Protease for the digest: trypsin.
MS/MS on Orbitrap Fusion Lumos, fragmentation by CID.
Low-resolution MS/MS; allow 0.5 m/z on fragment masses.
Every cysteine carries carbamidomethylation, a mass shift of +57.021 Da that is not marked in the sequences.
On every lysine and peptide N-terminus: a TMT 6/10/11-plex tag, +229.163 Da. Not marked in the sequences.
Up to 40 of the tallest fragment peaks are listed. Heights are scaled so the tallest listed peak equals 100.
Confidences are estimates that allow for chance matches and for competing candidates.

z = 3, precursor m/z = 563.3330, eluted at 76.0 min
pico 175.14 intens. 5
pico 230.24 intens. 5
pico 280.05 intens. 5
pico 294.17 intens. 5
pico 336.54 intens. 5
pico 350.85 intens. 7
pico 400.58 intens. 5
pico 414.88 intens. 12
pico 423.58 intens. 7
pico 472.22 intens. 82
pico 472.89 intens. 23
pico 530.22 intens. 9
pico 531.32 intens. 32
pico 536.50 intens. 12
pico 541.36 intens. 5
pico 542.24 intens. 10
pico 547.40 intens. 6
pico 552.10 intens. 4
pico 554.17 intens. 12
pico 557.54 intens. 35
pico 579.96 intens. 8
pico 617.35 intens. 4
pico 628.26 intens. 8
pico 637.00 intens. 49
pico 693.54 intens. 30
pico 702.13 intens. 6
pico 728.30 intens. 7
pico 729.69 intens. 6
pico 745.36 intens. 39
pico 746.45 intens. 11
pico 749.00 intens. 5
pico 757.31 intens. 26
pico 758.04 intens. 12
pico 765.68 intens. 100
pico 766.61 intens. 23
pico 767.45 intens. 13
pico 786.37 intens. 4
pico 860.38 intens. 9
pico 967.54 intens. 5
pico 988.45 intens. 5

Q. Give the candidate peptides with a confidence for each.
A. {"KLQDQSNIQR": "99%"}

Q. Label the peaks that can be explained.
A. 175.14 y(1); 294.17 b(1)^2+; 350.85 b(2)^2+; 414.88 b(3)^2+; 472.22 b(4)^2+; 530.22 y(4); 536.50 b(5)^2+; 542.24 y(9)-H2O^2+; 557.54 prec-H2O^3+; 579.96 b(6)^2+; 617.35 y(5); 637.00 b(7)^2+; 693.54 b(8)^2+; 728.30 y(6)-NH3; 745.36 y(6); 746.45 y(6) isotope; 757.31 b(9)^2+; 860.38 y(7); 988.45 y(8)

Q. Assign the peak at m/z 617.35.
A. What appears at m/z 617.35 is y(5), namely the last 5 residues (SNIQR), charge 1+.